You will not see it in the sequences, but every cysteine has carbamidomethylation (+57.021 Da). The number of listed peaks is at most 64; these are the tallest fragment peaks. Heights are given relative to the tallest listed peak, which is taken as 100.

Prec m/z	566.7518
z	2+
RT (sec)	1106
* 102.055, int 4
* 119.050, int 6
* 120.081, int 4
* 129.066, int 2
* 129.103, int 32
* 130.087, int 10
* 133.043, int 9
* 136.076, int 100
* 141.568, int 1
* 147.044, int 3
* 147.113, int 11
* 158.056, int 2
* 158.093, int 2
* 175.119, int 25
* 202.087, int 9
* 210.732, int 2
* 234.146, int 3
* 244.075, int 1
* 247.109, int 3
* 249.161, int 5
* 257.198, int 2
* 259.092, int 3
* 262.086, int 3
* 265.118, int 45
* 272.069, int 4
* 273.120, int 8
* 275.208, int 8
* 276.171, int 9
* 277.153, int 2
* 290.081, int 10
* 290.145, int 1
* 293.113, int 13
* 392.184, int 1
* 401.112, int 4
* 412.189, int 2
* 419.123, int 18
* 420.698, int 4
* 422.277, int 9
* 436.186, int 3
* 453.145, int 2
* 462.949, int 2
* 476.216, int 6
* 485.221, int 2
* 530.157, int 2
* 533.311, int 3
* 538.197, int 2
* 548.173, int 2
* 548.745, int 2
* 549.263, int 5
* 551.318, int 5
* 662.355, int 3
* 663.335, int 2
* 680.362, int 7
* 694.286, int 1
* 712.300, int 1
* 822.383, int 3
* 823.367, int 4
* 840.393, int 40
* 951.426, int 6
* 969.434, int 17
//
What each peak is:
- imm. E, 102.06
- imm. F, 120.08
- y1-18, 129.10
- y1-17, 130.09
- imm. C(cam), 133.04
- imm. Y, 136.08
- y1, 147.11
- y2-18, 257.20
- int. EE, 259.09
- int. EC-28, 262.09
- a2, 265.12
- int. EC-18, 272.07
- y2, 275.21
- int. FK, 276.17
- int. EC, 290.08
- b2, 293.11
- int. ECE-18, 401.11
- y6-17(2+), 412.19
- int. ECE, 419.12
- y6(2+), 420.70
- y3, 422.28
- b3, 453.15
- y7-18(2+), 476.22
- y7(2+), 485.22
- y4-18, 533.31
- y4, 551.32
- y5-18, 662.36
- y5-17, 663.34
- y5, 680.36
- y6-18, 822.38
- y6-17, 823.37
- y6, 840.39
- y7-18, 951.43
- y7, 969.43
Top hit: YECEEFKK
Estimated probability: 99%
Chemical formula: C50H73N11O17S; Calculated monoisotopic mass: 1131.4907 Da; Error: -1.4 ppm; Cleavages seen: 7 of 7; From protein: Phage protein (CD630_09760, Q183Y1); Residues: 51-58; Taxon: Clostridioides difficile

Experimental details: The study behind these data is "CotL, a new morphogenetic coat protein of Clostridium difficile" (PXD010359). The sample under study is from Clostridioides difficile 630. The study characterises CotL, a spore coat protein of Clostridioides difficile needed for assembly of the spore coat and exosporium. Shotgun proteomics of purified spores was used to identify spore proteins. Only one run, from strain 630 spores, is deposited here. Conditions of this sample: strain: 630; material: spores; extract: total spore proteins, urea 8 M. Enzymatic digestion was performed using trypsin. Spectra were acquired by HCD fragmentation; the instrument was Q Exactive HF.